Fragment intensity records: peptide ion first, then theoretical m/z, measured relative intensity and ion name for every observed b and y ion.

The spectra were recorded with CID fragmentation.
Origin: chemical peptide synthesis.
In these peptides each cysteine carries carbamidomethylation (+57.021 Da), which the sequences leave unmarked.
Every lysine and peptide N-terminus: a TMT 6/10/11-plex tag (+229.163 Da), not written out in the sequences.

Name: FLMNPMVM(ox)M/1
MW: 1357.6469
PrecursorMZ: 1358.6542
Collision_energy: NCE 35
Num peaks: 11
490.323 100 b2
621.363 170 b3
624.255 60 y5
735.406 649 b4
738.298 20 y6
832.459 70 b5
869.339 20 y7
963.499 380 b6
982.423 20 y8
1062.568 999 b7
1209.603 330 b8

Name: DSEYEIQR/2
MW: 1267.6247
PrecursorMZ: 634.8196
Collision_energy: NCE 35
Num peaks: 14
273.156 60 y4 2+
303.178 30 y2
345.197 260 b1
416.262 450 y3
432.229 80 b2
545.304 60 y4
561.272 400 b3
708.367 360 y5
724.335 210 b4
837.410 80 y6
853.378 999 b5
924.442 400 y7
966.462 410 b6
1094.520 370 b7

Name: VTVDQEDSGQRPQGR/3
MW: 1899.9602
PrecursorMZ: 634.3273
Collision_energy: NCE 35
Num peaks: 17
307.180 10 y5 2+
329.239 30 b1
399.720 10 y7 2+
430.286 30 b2
443.236 999 y8 2+
457.252 110 y4
500.750 150 y9 2+
529.355 40 b3
613.353 40 y5
644.382 170 b4
722.865 70 b11 2+
736.348 10 y13 2+
772.440 30 b5
786.872 10 y14 2+
885.465 10 y8
901.483 40 b6
1016.510 140 b7

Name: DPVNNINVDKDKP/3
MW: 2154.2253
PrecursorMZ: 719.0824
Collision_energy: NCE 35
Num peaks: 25
345.197 210 b1
442.250 10 b2
473.328 919 y2
530.824 20 y5 2+
541.318 40 b3
580.358 40 y6 2+
588.355 30 y3
637.379 60 y7 2+
655.361 40 b4
693.922 50 y8 2+
750.943 30 y9 2+
769.404 70 b5
784.446 50 b10 2+
807.964 60 y10 2+
841.959 999 b11 2+
857.499 20 y11 2+
882.488 30 b6
906.025 589 y12 2+
945.613 40 y4
996.531 30 b7
1060.640 40 y5
1095.600 20 b8
1159.709 10 y6
1210.627 150 b9
1273.752 20 y7

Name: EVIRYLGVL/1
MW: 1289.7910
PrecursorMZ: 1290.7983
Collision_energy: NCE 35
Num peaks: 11
359.213 20 b1
458.281 130 b2
571.365 150 b3
720.440 50 y6
727.466 190 b4
833.524 50 y7
890.530 70 b5
932.593 649 y8
1003.614 70 b6
1060.635 200 b7
1159.704 999 b8

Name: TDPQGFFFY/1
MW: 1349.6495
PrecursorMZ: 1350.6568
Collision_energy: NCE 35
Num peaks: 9
446.245 719 b2
543.298 10 b3
671.356 140 b4
728.378 180 b5
875.446 579 b6
905.419 619 y7
1020.446 30 y8
1022.514 749 b7
1169.583 999 b8

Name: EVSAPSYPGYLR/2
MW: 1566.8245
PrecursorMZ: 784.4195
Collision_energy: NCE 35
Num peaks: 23
288.203 20 y2
359.213 529 b1
428.222 10 y7 2+
451.266 10 y3
458.281 340 b2
476.748 20 y8 2+
508.288 30 y4
512.267 20 y9 2+
545.313 470 b3
605.341 280 y5
616.350 559 b4
713.403 60 b5
768.404 240 y6
800.435 110 b6
855.436 60 y7
952.489 999 y8
963.498 400 b7
1023.526 270 y9
1110.558 609 y10
1117.573 80 b9
1209.626 430 y11
1280.636 90 b10
1393.720 180 b11

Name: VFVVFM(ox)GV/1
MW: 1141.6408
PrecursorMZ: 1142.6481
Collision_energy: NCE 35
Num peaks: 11
329.239 80 b1
469.212 30 y4
476.307 400 b2
568.280 20 y5
575.375 739 b3
667.348 10 y6
674.444 999 b4
814.417 90 y7
821.512 529 b5
968.548 250 b6
1025.569 70 b7

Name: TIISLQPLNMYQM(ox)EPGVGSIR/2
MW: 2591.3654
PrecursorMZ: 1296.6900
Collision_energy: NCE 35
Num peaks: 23
432.257 37 y4
444.302 185 b2
557.386 296 b3
626.803 148 y11 2+
644.418 296 b4
685.399 481 y7
757.502 259 b5
814.442 74 y8
885.561 999 b6
961.477 74 y9
1089.536 37 y10
1095.698 111 b8
1209.740 111 b9
1252.599 185 y11
1340.781 111 b10
1383.640 74 y12
1497.682 111 y13
1503.844 74 b11
1631.903 74 b12
1707.819 666 y15
1835.878 111 y16
1907.981 111 b14
1948.962 74 y17

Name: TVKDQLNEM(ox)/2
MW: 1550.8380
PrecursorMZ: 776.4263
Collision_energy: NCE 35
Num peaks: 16
331.218 53 b1
409.139 53 y3
430.286 26 b2
451.789 447 b4 2+
515.818 131 b5 2+
572.361 184 b6 2+
611.321 105 y8 2+
629.382 500 b7 2+
650.281 131 y5
693.903 999 b8 2+
787.544 53 b3
902.571 526 b4
1030.630 26 b5
1122.566 53 y7
1143.714 79 b6
1257.757 26 b7

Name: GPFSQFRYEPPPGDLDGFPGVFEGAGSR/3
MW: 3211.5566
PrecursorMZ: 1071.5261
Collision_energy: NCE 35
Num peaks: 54
447.231 90 y5
488.746 10 y10 2+
525.290 80 b7 2+
531.313 30 b3
606.822 40 b8 2+
618.345 20 b4
671.343 739 b9 2+
719.869 80 b10 2+
723.342 30 y7
746.403 60 b5
768.396 60 b11 2+
816.922 20 b12 2+
822.410 10 y8
839.397 30 y17 2+
845.433 50 b13 2+
879.432 30 y9
887.923 110 y18 2+
893.472 30 b6
902.946 490 b14 2+
936.450 160 y19 2+
959.488 80 b15 2+
976.485 240 y10
1017.002 919 b16 2+
1045.513 110 b17 2+
1049.573 280 b7
1119.047 240 b18 2+
1123.553 30 y11
1160.553 20 y22 2+
1167.573 20 b19 2+
1180.575 999 y12
1196.084 50 b20 2+
1212.636 20 b8
1234.088 30 y23 2+
1245.618 70 b21 2+
1295.601 50 y13
1298.117 20 y24 2+
1319.152 10 b22 2+
1341.679 400 b9
1383.674 170 b23 2+
1408.686 360 y14
1412.184 20 b24 2+
1415.167 10 y26 2+
1438.732 30 b10
1447.703 20 b25 2+
1463.693 110 y27 2+
1476.214 30 b26 2+
1519.730 90 b27 2+
1523.713 20 y15
1535.784 20 b11
1580.734 20 y16
1677.787 70 y17
1774.839 30 y18
1804.886 10 b14
1871.892 290 y19

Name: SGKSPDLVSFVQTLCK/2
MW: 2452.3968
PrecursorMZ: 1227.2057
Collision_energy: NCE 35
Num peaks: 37
376.276 80 y1
536.306 190 y2
621.877 30 b8 2+
649.390 120 y3
655.871 20 y9 2+
665.393 10 b9 2+
731.482 190 b3
738.927 20 b10 2+
750.438 180 y4
788.461 40 b11 2+
818.514 200 b4
852.490 70 b12 2+
861.969 110 y13 2+
878.497 200 y5
903.014 50 b13 2+
915.566 30 b5
959.556 60 b14 2+
977.565 160 y6
1030.593 999 b6
1039.571 50 b15 2+
1040.597 90 y14 2+
1069.108 220 y15 2+
1124.634 100 y7
1143.677 160 b7
1211.666 260 y8
1242.746 290 b8
1310.734 140 y9
1329.778 60 b9
1423.818 799 y10
1476.846 110 b10
1538.845 40 y11
1575.915 190 b11
1635.898 360 y12
1703.973 190 b12
1722.930 180 y13
1805.021 80 b13
1918.105 110 b14